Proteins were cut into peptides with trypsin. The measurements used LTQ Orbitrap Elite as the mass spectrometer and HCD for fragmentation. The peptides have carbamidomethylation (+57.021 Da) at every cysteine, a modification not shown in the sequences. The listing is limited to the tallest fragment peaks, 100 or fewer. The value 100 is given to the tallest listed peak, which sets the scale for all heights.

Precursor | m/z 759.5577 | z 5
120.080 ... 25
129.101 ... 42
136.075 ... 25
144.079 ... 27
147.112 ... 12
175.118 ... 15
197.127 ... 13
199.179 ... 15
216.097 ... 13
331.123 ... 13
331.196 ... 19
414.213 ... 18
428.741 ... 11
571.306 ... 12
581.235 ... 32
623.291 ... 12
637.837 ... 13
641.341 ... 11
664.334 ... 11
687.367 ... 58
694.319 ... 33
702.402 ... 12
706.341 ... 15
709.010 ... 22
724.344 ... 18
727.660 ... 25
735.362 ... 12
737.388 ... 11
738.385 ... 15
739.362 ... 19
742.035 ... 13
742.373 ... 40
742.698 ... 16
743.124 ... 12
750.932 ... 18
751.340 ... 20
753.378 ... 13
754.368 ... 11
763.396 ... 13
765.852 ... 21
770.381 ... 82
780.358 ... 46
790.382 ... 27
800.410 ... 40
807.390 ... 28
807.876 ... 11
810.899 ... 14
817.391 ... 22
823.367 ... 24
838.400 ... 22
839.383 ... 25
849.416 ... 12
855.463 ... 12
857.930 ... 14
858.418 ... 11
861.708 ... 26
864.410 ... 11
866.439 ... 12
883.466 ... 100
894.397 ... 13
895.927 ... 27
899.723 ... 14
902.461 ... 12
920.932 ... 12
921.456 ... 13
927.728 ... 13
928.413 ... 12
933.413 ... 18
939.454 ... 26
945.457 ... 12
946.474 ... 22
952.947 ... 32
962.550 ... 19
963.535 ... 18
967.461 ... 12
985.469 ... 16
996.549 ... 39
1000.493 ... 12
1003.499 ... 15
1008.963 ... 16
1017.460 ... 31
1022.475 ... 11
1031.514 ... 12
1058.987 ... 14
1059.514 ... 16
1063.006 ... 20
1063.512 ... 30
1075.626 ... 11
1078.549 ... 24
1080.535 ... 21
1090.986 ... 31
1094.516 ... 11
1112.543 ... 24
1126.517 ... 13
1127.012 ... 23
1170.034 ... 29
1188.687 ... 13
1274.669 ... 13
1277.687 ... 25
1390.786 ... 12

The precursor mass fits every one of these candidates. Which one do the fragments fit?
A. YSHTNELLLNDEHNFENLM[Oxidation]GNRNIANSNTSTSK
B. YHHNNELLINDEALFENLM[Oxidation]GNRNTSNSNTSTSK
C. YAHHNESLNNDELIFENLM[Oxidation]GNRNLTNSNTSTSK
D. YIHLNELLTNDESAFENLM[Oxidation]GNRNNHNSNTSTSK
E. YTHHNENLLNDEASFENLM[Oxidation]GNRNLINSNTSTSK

Answer: D, YIHLNELLTNDESAFENLM[Oxidation]GNRNNHNSNTSTSK. Matching the b and y ions to the spectrum gives 3 for A, 6 for B, 5 for C, 26 for D and 4 for E.

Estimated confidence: 99%
Fragment matches:
883.466,b7
770.381,b6
780.358,y21³⁺
129.101,y1-H2O
996.549,b8
952.947,y17²⁺
1017.460,y18²⁺
1090.986,y19²⁺
1170.034,y21²⁺
807.390,b14²⁺
895.927,y16²⁺
861.708,y23³⁺
839.383,y15²⁺
136.075,Imm-Y
120.080,Imm-F
727.660,y19³⁺
823.367,y22³⁺
1127.012,y20²⁺ iso1
838.400,y8
765.852,y14²⁺
751.340,y20³⁺
414.213,b3
724.344,y7
933.413,y25³⁺
1008.963,y18-NH3²⁺
706.341,y7-H2O
899.723,y24³⁺
1058.987,y19-CH4SO²⁺
216.097,int TN
1126.517,y20²⁺
331.123,int TND
866.439,b7-NH3
945.457,b16²⁺
147.112,y1
920.932,y17-CH4SO²⁺
864.410,b22³⁺
1094.516,y20-CH4SO²⁺
641.341,b5